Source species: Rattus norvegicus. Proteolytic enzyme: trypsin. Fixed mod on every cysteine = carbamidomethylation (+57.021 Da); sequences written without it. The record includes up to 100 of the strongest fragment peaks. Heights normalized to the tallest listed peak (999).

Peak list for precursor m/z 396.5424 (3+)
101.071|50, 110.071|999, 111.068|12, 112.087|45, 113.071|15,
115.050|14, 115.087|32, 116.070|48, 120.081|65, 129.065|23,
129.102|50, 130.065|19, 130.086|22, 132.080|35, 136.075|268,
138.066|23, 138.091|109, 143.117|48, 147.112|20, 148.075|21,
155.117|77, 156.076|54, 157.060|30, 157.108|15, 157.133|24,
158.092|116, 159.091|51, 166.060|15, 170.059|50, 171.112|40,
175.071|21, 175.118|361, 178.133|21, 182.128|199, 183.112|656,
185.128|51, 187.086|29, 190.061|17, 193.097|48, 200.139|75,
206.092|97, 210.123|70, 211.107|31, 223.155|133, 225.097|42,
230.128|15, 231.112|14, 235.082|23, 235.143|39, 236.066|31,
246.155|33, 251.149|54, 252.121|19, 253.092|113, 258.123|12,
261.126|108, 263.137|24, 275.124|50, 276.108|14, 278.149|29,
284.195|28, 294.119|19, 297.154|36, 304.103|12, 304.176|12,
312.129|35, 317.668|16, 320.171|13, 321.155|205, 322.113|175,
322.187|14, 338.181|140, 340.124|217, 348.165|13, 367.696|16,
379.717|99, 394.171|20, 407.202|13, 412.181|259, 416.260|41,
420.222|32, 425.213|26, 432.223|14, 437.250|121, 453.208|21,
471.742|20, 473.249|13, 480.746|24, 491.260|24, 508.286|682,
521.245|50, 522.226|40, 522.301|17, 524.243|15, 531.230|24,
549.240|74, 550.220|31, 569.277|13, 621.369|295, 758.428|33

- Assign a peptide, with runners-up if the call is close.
  QVSDHIAVYR [99%]

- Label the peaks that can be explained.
  175.118 y_1, 338.181 y_2, 437.250 y_3, 508.286 y_4, 621.369 y_5, 758.428 y_6, 379.717 y_6++, 480.746 y_8++, 157.108 y_1-H2O, 158.092 y_1-NH3, 320.171 y_2-H2O, 321.155 y_2-NH3, 420.222 y_3-NH3, 491.260 y_4-NH3, 471.742 y_8-H2O++, 210.123 b_2-H2O, 211.107 b_2-NH3, 297.154 b_3-H2O, 412.181 b_4-H2O, 549.240 b_5-H2O, 550.220 b_5-NH3, 275.124 b_5-H2O++, 101.071 a_1, 200.139 a_2, 143.117 AV-CO internal, 157.133 IA-CO internal, 171.112 AV internal, 185.128 IA internal, 223.155 HI-CO internal, 225.097 DH-CO internal, 235.143 VY-CO internal, 251.149 HI internal, 253.092 DH internal, 263.137 VY internal, 284.195 IAV internal, 322.113 SDH-H2O internal, 322.187 HIA internal, 340.124 SDH internal, 453.208 SDHI internal, 110.071 imm. H, 112.087 imm. R-NH3, 136.075 imm. Y

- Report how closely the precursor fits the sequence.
  The deviation from the calculated m/z of 396.5438 is -3.4 ppm.

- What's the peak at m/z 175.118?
  The peak at m/z 175.118 belongs to y_1, i.e. the last residue (R), charge 1+.

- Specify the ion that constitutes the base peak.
  Peak m/z 110.071 -> imm. H: the immonium ion of histidine.